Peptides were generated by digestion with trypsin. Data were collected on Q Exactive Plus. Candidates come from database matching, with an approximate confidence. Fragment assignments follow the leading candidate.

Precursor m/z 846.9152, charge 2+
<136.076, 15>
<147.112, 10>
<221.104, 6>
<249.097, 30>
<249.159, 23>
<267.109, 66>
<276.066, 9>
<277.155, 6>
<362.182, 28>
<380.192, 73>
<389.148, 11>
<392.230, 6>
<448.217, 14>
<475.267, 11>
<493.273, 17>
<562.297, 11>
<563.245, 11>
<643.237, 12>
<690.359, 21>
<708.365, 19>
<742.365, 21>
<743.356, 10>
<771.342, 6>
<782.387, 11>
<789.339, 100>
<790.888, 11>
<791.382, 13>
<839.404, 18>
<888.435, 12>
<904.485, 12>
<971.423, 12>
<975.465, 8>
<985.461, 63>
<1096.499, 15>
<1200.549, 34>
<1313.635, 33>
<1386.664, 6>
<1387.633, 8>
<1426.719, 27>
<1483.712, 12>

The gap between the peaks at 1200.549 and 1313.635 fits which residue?
Measured gap 113.086 versus residue mass 113.084: a match to leucine or isoleucine (L/I).

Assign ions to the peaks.
147.11: y1
448.22: y3
563.25: y4
789.34: y6
985.46: y8
1200.55: y10
1313.64: y11
1426.72: y12
782.39: y13++
267.11: b2
380.19: b3
493.27: b4
708.37: b6
904.49: b8
1096.50: y9-NH3
249.10: b2-H2O
362.18: b3-H2O
475.27: b4-H2O
562.30: b5-H2O
690.36: b6-H2O
643.24: PEDWD internal

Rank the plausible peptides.
EHLLSQPVPEDWDK, 99%

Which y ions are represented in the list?
y1, y3, y4, y6, y8, y10, y11, y12 and y13.

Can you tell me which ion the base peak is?
m/z 789.339 corresponds to y6, i.e. the last 6 residues (PEDWDK), charge 1+.